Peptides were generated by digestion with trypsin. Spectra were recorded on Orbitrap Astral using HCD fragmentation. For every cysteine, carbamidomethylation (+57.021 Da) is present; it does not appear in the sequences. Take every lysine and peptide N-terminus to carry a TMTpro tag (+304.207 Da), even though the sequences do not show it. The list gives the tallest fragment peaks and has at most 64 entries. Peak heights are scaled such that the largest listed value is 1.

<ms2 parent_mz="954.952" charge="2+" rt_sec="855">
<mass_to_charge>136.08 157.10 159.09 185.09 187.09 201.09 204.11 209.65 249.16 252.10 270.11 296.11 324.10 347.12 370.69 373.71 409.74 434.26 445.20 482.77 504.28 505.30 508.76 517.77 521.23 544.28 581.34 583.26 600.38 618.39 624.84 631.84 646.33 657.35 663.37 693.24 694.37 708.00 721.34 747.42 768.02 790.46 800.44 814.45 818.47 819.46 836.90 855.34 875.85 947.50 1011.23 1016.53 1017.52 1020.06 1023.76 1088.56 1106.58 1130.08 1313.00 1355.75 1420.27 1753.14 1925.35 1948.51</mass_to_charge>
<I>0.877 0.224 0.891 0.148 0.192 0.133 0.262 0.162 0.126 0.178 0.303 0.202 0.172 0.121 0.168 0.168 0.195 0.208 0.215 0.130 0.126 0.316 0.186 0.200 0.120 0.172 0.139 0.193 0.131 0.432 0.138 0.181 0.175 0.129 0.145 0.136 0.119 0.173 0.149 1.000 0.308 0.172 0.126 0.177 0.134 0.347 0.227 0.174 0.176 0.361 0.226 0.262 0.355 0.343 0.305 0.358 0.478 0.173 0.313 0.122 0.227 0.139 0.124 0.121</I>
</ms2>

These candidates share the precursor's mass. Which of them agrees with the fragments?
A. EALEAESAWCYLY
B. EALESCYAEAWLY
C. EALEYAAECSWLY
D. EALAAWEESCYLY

A, i.e. EALEAESAWCYLY. Matched fragment ions of the b and y series: 6 for A, 4 for B, 4 for C and 3 for D.

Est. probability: 99%
Peak annotations: 434.26 (b1) | 505.30 (b2) | 618.39 (b3) | 747.42 (b4) | 818.47 (b5) | 947.50 (b6) | 600.38 (b3-H2O) | 800.44 (b5-H2O) | 1016.53 (b7-H2O) | 136.08 (immonium Y) | 159.09 (immonium W)